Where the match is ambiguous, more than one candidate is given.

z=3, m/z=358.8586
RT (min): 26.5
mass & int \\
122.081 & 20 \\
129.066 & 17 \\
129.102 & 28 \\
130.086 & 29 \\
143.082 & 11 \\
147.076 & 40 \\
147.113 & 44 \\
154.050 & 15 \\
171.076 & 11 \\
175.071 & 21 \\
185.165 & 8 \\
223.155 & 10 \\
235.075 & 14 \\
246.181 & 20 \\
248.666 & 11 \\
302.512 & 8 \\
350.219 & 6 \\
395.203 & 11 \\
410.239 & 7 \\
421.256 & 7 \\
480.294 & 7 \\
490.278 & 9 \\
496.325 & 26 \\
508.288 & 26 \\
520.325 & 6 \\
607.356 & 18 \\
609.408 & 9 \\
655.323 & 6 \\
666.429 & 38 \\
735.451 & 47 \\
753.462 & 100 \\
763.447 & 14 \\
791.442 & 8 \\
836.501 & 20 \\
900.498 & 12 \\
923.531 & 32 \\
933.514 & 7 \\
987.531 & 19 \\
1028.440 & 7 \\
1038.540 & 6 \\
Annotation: 147.113 [y1], 246.181 [y2], 496.325 [y4], 248.666 [y4^2], 609.408 [y5], 666.429 [y6], 753.462 [y7], 900.498 [y8], 987.531 [y9], 175.071 [b2], 129.102 [y1-H2O], 130.086 [y1-NH3], 735.451 [y7-H2O], 836.501 [y8-CH4SO], 923.531 [y9-CH4SO], 147.076 [a2], 235.075 [int(SM(ox))], 350.219 [int(HLV)], 395.203 [int(SGLH)], 421.256 [int(GLHL)]
Peptide: SSM(ox)SGLHLVK (0.99)
Formula: C45H79N13O15S | Mass error: +0.0 ppm | Intensity explained: 71% | Cleavages seen: 8 of 9 | Source protein: Acetyl-CoA carboxylase 1 (ACACA, Q13085) | Position in protein: 77-86 | Taxon: Homo sapiens | Observed mass: 1073.554 Da | Order taken from the database: H7-L8

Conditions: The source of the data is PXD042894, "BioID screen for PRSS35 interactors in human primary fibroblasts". The sample was prepared from Homo sapiens. Recorded for this sample: strain: primary fibroblasts; material: cells; genotype: doxycycline-inducible PRSS35-BirA-HA; treatment: vehicle (DMSO) + biotin; dose: 50 uM biotin; time: 16 h pre-treatment then 24 h with biotin; extract: streptavidin pull-down of biotinylated proteins. Proteolysis: trypsin. Run on Q Exactive HF.